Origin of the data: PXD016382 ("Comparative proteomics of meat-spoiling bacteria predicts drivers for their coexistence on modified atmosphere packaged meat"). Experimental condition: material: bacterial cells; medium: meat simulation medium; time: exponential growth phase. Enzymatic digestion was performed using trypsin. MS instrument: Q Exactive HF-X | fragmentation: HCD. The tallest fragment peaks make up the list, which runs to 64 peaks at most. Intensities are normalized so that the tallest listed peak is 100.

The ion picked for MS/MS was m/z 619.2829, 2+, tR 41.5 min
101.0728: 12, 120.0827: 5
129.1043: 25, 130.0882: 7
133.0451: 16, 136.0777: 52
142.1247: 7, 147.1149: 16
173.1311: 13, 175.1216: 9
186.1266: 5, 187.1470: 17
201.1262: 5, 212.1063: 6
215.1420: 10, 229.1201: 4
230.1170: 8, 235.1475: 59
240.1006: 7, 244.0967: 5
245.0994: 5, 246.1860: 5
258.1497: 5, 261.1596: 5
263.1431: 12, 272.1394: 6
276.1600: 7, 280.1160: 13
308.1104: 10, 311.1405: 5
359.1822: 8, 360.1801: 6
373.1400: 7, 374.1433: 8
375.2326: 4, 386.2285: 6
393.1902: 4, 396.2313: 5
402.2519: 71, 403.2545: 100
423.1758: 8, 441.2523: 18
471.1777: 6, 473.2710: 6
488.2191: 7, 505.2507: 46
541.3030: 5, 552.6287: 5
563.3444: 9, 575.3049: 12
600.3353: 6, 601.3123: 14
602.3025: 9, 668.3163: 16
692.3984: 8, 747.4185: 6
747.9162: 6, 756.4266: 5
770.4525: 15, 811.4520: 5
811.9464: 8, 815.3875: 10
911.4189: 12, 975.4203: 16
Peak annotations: 147.1149 [y1+ +K], 261.1596 [y2+ +N], 505.2507 [y4+ +PM[Oxidation]], 668.3163 [y5+ +Y], 815.3875 [y6+ +F], 975.4203 [y7+ +C[Carbamidomethyl]], 263.1431 [b2+ +YV], 423.1758 [b3+ +C[Carbamidomethyl]], 129.1043 [y1-H2O+], 130.0882 [y1-NH3+], 441.2523 [y4-CH4SO+], 488.2191 [y4-NH3+], 911.4189 [y7-CH4SO+], 235.1475 [a2+], 471.1777 [int. C[Carbamidomethyl]FY], 120.0827 [F immonium], 133.0451 [C(cam) immonium], 136.0777 [Y immonium]
Potential peptides: {"YVC[Carbamidomethyl]FYPM[Oxidation]NK": "99%"}
PTMs: carbamidomethylation on C3 and oxidation on M7
Molecular formula: C57H80N12O15S2
Order not fixed by the main ion series: Y1-V2, P6-M7